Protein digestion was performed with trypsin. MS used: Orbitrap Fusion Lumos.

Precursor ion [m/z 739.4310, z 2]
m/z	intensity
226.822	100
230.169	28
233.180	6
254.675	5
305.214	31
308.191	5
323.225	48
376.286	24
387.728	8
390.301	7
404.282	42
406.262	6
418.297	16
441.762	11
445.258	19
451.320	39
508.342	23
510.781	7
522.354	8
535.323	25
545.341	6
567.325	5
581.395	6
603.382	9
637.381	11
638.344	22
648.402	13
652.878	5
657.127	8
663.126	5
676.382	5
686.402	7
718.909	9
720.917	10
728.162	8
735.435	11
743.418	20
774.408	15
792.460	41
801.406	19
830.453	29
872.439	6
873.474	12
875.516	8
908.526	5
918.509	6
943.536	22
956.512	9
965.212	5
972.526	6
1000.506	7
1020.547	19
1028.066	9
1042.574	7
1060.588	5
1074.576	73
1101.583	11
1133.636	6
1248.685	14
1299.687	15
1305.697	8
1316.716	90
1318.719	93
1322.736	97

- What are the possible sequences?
  [+304.2071]-VMLSGPMIVAR
Estimated probability: 99%

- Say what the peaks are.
  305.214 whole tag
376.286 a1
404.282 b1
535.323 b2
648.402 b3
686.402 y6
735.435 b4
743.418 y7
792.460 b5
830.453 y8
943.536 y9
1020.547 b7
1074.576 y10
1133.636 b8

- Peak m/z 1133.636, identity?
  The ion at m/z 1133.636 is b8, corresponding to the first 8 residues (VMLSGPMI), charge 1+.